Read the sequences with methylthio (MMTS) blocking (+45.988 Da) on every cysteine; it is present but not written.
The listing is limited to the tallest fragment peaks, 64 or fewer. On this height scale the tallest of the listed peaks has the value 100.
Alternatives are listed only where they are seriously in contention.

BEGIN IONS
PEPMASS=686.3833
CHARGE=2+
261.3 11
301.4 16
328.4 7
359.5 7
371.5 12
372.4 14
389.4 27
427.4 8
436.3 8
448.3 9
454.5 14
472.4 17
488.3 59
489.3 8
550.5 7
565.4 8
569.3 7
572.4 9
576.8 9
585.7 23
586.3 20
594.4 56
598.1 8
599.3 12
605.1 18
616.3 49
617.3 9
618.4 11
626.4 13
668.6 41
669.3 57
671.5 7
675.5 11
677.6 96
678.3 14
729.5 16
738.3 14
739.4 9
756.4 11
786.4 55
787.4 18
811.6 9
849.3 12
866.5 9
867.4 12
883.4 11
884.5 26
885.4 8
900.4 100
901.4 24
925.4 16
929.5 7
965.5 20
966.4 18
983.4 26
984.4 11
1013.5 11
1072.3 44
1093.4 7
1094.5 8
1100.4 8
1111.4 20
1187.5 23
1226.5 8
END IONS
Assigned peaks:
261.3: y2
389.4: y3
472.4: b5
488.3: y4
489.3: y4 13C
569.3: b6-NH3
586.3: b6
594.4: y11^2
599.3: y5-NH3
616.3: y5
617.3: y5 13C
626.4: b7-NH3
677.6: precursor-H2O^2
729.5: y6
738.3: b8-H2O
756.4: b8
786.4: y7
787.4: y7 13C
866.5: b9-H2O
867.4: b9-NH3
883.4: y8-NH3
884.5: b9
885.4: b9 13C
900.4: y8
901.4: y8 13C
965.5: b10-H2O
983.4: b10
984.4: b10 13C
1013.5: y9
1093.4: b11-H2O
1094.5: b11-NH3
1100.4: y10
1111.4: b11
1187.5: y11
First choice: AISSLNGLQVQNK
Probability: 0.99
Could also be: none in contention
Mods: none | Chemical formula: C58H102N18O20 | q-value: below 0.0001 | From protein: Sex-lethal (BEMITA_LOCUS10365, A0A451FV24) | Protein positions: 70-82 | Taxon: Bemisia tabaci | Precursor neutral mass: 1370.752 Da | Order not shown by the fragments: A1-I2, N12-K13

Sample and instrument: Organism(s): Bemisia tabaci. Conditions of this sample: material: whole adult insects; medium: cotton seedlings. The proteins had been digested by trypsin. MS used: LTQ Orbitrap Velos. MS2 resolution: low (0.5 m/z tolerance).